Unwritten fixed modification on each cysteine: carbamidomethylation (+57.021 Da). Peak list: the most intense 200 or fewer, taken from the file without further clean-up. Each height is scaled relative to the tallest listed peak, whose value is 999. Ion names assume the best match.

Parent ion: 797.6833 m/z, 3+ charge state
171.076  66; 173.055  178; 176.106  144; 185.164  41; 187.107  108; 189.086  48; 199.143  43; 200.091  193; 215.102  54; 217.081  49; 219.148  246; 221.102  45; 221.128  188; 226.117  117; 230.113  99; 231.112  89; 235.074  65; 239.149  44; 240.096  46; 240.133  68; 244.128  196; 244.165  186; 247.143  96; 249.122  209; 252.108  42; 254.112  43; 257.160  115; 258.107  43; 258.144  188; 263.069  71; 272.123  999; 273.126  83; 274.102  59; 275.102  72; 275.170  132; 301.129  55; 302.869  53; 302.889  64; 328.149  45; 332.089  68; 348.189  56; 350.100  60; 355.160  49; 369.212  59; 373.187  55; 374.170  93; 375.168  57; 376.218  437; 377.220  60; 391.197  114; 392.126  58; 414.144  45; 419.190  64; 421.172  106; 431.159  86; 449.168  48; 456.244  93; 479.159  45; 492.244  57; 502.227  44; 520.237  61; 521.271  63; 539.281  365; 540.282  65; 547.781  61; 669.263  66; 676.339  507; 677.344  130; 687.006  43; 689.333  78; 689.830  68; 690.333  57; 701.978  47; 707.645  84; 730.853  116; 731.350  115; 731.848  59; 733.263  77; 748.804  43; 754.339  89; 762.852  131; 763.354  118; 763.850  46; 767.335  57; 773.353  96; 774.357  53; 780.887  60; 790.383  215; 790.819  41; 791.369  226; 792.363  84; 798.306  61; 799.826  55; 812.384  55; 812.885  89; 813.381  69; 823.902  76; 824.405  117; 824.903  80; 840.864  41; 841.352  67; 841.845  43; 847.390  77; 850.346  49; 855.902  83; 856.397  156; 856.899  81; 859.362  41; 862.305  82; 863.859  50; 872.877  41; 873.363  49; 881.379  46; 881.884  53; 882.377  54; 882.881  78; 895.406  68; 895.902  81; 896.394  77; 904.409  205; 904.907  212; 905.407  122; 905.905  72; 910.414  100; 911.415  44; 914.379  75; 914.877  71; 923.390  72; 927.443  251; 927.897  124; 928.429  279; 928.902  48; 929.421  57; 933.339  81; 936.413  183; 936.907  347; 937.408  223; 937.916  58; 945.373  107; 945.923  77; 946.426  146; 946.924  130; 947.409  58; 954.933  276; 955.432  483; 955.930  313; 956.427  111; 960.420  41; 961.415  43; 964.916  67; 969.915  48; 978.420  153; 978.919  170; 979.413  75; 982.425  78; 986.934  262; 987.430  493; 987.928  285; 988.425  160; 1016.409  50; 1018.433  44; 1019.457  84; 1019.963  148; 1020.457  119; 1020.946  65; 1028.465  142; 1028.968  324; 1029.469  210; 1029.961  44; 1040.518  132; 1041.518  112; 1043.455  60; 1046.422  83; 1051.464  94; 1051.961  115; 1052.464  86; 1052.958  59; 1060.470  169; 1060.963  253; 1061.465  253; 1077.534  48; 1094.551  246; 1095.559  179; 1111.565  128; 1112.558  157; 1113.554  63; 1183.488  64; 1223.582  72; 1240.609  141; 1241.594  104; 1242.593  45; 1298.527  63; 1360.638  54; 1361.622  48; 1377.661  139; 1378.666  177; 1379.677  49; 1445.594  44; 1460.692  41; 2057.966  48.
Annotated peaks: none made
Rank 1: no confident match
Measured neutral mass: 2390.028 Da

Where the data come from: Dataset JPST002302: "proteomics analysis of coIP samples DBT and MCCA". Source species: Mus musculus. Digestion: trypsin. Data were collected with HCD fragmentation on Q Exactive.